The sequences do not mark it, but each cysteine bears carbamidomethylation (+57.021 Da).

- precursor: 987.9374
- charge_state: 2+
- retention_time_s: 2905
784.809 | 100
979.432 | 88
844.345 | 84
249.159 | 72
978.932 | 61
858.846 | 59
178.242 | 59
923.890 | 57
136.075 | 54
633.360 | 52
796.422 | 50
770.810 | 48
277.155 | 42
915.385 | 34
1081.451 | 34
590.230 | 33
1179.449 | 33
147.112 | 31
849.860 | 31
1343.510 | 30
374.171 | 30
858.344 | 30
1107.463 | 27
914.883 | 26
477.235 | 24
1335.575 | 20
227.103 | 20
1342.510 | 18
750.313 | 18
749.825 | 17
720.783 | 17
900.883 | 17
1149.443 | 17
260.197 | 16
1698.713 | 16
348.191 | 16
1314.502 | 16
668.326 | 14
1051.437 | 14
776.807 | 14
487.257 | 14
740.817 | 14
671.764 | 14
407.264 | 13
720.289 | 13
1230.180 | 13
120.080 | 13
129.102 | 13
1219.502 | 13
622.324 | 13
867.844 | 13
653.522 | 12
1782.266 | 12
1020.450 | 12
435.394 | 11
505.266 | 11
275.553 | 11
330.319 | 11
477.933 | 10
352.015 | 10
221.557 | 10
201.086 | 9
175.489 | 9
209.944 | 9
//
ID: YLAEYVESADYPEFIK plus a calcium ion in place of two protons (+37.947 Da), site not determined 90%
Measured neutral mass: 1973.860 Da
Assigned peaks: 147.112 = y1 | 260.197 = y2 | 407.264 = y3 | 633.360 = y5 | 796.422 = y6 | 1107.463 = y9 | 1335.575 = y11 | 749.825 = y12^2 | 1698.713 = y14 | 849.860 = y14^2 | 277.155 = b2 | 348.191 = b3 | 477.235 = b4 | 1179.449 = b10 | 1342.510 = b11 | 129.102 = y1-18 | 740.817 = y12-18^2 | 249.159 = a2 | 978.932 = parent-18^2 | 979.432 = parent-17^2 | 201.086 = internal AE | 227.103 = internal PE | 374.171 = internal PEF | 487.257 = internal PEFI | 120.080 = imm(F) | 136.075 = imm(Y)

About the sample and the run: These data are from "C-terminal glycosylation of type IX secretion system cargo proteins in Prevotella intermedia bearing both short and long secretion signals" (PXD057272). The biological source of the sample is Prevotella intermedia ATCC 25611 = DSM 20706. Sample conditions: strain: ATCC 25611; medium: brain-heart infusion and tryptic soy broth with hemin, vitamin K and cysteine; time: 24 h growth. Protein digestion was performed with trypsin. The spectra come from Orbitrap Fusion Lumos, and fragmentation was by HCD.